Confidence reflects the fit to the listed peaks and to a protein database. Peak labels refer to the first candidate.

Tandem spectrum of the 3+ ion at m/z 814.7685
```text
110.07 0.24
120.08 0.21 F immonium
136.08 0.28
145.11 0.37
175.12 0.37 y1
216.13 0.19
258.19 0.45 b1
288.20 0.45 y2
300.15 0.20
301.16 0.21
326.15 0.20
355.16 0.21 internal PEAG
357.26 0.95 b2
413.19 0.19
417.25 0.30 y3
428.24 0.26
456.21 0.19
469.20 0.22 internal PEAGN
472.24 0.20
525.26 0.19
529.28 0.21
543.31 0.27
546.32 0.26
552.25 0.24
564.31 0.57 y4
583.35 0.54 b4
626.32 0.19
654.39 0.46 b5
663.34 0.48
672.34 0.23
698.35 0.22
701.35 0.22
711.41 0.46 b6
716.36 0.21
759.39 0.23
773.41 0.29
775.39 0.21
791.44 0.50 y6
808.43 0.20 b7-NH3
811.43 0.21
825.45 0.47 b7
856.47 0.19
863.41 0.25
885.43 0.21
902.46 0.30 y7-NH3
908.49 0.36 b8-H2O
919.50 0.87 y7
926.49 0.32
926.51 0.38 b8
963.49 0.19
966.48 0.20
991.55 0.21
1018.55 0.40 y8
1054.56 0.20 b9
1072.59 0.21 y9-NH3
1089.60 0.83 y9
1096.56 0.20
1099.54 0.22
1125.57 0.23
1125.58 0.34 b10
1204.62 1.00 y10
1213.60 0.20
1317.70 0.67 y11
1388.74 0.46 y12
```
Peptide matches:
1. (+144.10)-IVPEAGNTQALDAVQQVFEIR [0.99]
Modified residues: an iTRAQ 4-plex tag on the N-terminus | Formula: C105[13C]3H176N29[15N]O34 | Theoretical neutral mass: 2441.3036 Da | Precursor error: -8.2 ppm | Bond coverage: 18 of 20 | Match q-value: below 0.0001 | Precursor neutral mass: 2441.284 Da

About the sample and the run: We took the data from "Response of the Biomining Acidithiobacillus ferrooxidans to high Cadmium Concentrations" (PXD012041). The sample comes from Acidithiobacillus ferrooxidans ATCC 53993. Conditions of this sample: strain: ATCC 53993; material: cells; itraq mix: control (114), adapted to 100 mM CdSO4 (115), 60 min shock in 75 mM CdSO4 (116). Proteins were digested with trypsin. The experiment used TripleTOF 5600 as its mass spectrometer.